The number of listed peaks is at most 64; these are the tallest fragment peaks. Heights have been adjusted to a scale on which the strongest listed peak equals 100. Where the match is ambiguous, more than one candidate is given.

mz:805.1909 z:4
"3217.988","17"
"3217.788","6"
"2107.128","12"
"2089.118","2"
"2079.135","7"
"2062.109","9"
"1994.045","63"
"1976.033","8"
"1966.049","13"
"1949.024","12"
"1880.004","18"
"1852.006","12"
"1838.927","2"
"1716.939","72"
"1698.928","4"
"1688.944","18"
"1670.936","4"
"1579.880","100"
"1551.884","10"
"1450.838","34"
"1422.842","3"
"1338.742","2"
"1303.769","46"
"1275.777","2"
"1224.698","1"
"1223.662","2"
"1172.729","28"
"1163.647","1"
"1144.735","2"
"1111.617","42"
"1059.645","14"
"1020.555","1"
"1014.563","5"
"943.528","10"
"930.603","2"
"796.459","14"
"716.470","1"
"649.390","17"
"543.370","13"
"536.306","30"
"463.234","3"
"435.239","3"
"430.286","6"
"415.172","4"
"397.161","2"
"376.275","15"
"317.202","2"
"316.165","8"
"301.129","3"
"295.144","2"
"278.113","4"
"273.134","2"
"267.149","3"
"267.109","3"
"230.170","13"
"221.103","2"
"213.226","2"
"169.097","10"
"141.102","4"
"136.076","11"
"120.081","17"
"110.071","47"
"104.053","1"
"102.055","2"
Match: (tmt)-EK(tmt)LTELMFEHYNIPAFFLC(cam)K(tmt) (prob. 99%)
Mods: a TMT 6/10/11-plex tag on the N-terminus, a TMT 6/10/11-plex tag on K2, carbamidomethylation on C19 and a TMT 6/10/11-plex tag on K20 | Molecular formula: C143[13C]12H236N29[15N]3O37S2 | Theoretical neutral mass: 3216.7324 Da | Intensity explained: 90% | Bond coverage: 17 of 19 | Organism: Homo sapiens | Observed mass: 3216.734 Da | Residues the ladder does not order: E1-K2, L3-T4
Labelled peaks: 102.06 is Imm-E, 104.05 is Imm-M, 110.07 is Imm-H, 120.08 is Imm-F, 136.08 is Imm-Y, 141.10 is internal PA-CO, 169.10 is internal PA, 230.17 is tag ion, 267.11 is internal EH, 267.15 is internal FF-CO, 273.13 is internal HY-CO, 278.11 is internal YN, 295.14 is internal FF, 301.13 is internal HY, 316.17 is internal PAF, 376.28 is y1, 415.17 is internal HYN, 463.23 is internal PAFF, 536.31 is y2, 649.39 is y3, 716.47 is b2, 796.46 is y4, 930.60 is b4, 943.53 is y5, 1014.56 is y6, 1059.65 is b5, 1111.62 is y7, 1144.74 is a6, 1172.73 is b6, 1224.70 is y8, 1275.78 is a7, 1303.77 is b7, 1338.74 is y9, 1422.84 is a8, 1450.84 is b8, 1551.88 is a9, 1579.88 is b9, 1688.94 is a10, 1698.93 is b10-H2O, 1716.94 is b10, 1852.01 is a11, 1880.00 is b11, 1966.05 is a12, 1976.03 is b12-H2O, 1994.05 is b12, 2079.14 is a13, 2089.12 is b13-H2O, 2107.13 is b13

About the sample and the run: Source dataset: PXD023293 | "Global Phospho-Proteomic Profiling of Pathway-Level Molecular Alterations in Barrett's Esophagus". The biological material was derived from Homo sapiens. Conditions of this sample: material: esophageal biopsy; multiplexed: Barrett's esophagus, paired adjacent normal and non-Barrett's control biopsies. Proteins were proteolysed with trypsin. Measurements were performed with Q Exactive HF-X as the instrument. Fragments with a clear isotope pattern were recalculated as singly charged ions.